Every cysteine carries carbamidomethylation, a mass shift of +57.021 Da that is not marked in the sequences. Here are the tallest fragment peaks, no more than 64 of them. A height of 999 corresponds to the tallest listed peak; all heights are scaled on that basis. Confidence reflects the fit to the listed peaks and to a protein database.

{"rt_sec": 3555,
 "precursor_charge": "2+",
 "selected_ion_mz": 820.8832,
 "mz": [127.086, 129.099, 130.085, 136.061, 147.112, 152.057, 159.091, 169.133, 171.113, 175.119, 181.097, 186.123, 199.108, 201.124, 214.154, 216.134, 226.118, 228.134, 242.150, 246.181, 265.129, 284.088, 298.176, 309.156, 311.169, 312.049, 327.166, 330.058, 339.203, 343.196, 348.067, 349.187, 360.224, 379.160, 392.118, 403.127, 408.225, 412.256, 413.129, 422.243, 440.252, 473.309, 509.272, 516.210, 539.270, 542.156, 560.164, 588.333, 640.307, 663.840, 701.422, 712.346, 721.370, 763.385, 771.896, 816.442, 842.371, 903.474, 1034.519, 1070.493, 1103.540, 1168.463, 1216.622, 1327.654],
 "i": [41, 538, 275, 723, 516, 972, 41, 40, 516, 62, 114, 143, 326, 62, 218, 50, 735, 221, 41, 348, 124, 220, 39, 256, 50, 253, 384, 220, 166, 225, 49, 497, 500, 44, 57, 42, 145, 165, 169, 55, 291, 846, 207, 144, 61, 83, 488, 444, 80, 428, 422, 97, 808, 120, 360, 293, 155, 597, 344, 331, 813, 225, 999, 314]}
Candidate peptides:
1. TPQIS[Phospho]MSDIDLNVK (99%)
Calculated mass: 1639.7528 Da | Error: -0.6 ppm | Cleavages seen: 12 of 13 | Taxon: Mus musculus | Observed mass: 1639.752 Da | Stretches of unproven order: T1-P2
Fragment ions:
ion	m/z
y1	147.112
y2	246.181
y3	360.224
y4	473.309
y5	588.333
y6	701.422
y7	816.442
y8	903.474
y9	1034.519
b2	199.108
b3	327.166
b4	440.252
b10	1168.463
y1-NH3	130.085
y3-NH3	343.196
y10-H3PO4	1103.540
y11-H3PO4	1216.622
y13-H3PO4^2+	721.370
b2-H2O	181.097
b3-H2O	309.156
b4-H2O	422.243
b5-H3PO4	509.272
b6-H3PO4	640.307
b8-H3PO4	842.371
b10-H3PO4	1070.493
a2	171.113
a4	412.256
parent-H3PO4^2+	771.896
internal-QI-CO	214.154
internal-PQ	226.118
internal-LN	228.134
internal-QI	242.150
internal-PQI	339.203

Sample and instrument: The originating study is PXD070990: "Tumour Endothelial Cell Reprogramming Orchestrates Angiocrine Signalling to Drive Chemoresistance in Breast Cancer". Sample: Mus musculus. Recorded for this sample: strain: MMTV-PyMT tumour-derived cancer cells; material: cultured tumour epithelial cells; time: 2 days; extract: phosphopeptides (TiO2 enrichment). Peptides were produced with trypsin as the protease. MS used: Q Exactive.